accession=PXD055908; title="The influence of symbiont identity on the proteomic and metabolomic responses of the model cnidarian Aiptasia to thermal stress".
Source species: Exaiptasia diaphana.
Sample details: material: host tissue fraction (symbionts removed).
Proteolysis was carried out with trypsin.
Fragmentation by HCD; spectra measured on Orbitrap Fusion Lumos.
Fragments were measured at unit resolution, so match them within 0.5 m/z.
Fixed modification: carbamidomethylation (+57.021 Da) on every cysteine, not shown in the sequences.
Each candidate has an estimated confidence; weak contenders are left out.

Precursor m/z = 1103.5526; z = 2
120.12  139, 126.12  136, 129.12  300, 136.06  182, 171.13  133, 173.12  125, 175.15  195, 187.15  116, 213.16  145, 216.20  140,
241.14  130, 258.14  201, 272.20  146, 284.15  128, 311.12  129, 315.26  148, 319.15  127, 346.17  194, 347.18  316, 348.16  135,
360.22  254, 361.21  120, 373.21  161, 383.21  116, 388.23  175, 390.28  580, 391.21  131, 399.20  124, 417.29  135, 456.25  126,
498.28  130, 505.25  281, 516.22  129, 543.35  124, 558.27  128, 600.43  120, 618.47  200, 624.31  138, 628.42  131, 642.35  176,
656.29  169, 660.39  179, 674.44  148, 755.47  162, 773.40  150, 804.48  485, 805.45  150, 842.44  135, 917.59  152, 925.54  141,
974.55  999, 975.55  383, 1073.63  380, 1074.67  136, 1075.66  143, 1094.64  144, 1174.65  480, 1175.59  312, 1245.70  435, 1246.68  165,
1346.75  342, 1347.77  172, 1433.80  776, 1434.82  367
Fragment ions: y1 = 175.15, y3 = 319.15, y4 = 390.28, y5 = 505.25, y6 = 618.47, y7 = 804.48, y8 = 917.59, y9 = 974.55, y10 = 1073.63, y11 = 1174.65, y12 = 1245.70, y13 = 1346.75, y14 = 1433.80, b2 = 171.13, b3 = 272.20, b5 = 516.22, b7 = 660.39, b8 = 773.40, y6-H2O = 600.43, b4-H2O = 383.21, b5-H2O = 498.28, b7-H2O = 642.35, b8-H2O = 755.47, b9-H2O = 842.44, a4 or y4-NH3 = 373.21, prec-H2O++ = 1094.64, y4 13C = 391.21, y7 13C = 805.45, y9 13C = 975.55, y10 13C = 1074.67, y11 13C = 1175.59, y12 13C = 1246.68, y13 13C = 1347.77, y14 13C = 1434.82
Call: VATEDSGISTATVGLWIDAGSR
Confidence: 99%
Next best: n/a
PTMs: none | Formula: C94H152N26O35 | Mass error: -0.3 ppm | Matched intensity: 66% | Backbone bonds with an ion: 17 of 21 | Source protein: Mitochondrial-processing peptidase subunit beta (A0A913XHY2) | Protein's organism: Exaiptasia diaphana